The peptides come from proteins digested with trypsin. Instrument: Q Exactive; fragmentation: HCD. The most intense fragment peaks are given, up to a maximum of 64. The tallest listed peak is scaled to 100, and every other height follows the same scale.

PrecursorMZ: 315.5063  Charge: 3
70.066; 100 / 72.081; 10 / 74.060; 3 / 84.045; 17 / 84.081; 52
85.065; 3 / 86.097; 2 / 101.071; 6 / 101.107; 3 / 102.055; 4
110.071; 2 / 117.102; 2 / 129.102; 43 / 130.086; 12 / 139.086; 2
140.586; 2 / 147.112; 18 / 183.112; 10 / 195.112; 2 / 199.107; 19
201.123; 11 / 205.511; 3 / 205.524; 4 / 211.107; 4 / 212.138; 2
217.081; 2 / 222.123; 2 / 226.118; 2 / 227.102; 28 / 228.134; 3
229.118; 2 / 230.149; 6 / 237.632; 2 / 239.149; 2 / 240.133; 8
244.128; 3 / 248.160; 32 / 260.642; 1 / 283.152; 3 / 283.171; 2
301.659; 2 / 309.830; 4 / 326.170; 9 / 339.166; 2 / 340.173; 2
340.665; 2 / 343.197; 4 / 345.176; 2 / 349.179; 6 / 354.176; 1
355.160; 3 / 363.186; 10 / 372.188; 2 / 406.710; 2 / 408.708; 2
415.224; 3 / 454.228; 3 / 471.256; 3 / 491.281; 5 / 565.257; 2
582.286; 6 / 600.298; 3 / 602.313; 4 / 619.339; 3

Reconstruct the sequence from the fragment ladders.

The neutral mass calculated from the precursor m/z 315.5063 and charge 3+ is 943.497 Da.

y series read C-terminus first; origin at water plus a proton (19.018):
y1 147.112: +128.094 = K
y2 248.160: +101.048 = T
y3 363.186: +115.026 = D
y4 491.281: +128.095 = K
y5 619.339: +128.058 = Q
Gap from the last y ion to MH+: 325.17 = a gap (residues unknown)

b series from the N-terminal end, starting value H+ (1.007):
b2 227.102: +226.095 = a gap consistent with E + P
b3 326.170: +99.068 = V
b4 454.228: +128.058 = Q

The steps fix (226.095 Da)VQKDTK, where a mass stands for residues that they leave open.

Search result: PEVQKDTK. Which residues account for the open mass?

PE accounts for the 226.095 gap (calc. 226.095).
Total: 943.497 Da calculated, 943.497 Da from the precursor.

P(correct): 99%
Labelled peaks: 70.07 immonium P, 84.08 immonium K-NH3, 129.10 y1-H2O, 248.16 y2, 227.10 b2, 199.11 a2, 147.11 y1, 84.05 immonium E-H2O, 130.09 y1-NH3, 201.12 internal EV-CO, 363.19 y3, 72.08 immonium V, 326.17 b3, 230.15 y2-H2O, 101.07 immonium Q, 349.18 b6^2, 491.28 y4, 102.06 immonium E, 211.11 internal EV-H2O, 602.31 y5-NH3, 309.83 p-NH3^3, 415.22 y7-H2O^2, 228.13 internal VQ, 244.13 internal KD, 74.06 y1^2, 619.34 y5, 454.23 b4, 471.26 internal VQKD, 283.15 b5-NH3^2, 101.11 immonium K, 345.18 y3-H2O, 340.17 b6-H2O^2, 372.19 internal QKD, 237.63 y4-NH3^2, 301.66 y5-NH3^2, 340.67 b6-NH3^2, 229.12 internal EV, 217.08 internal DT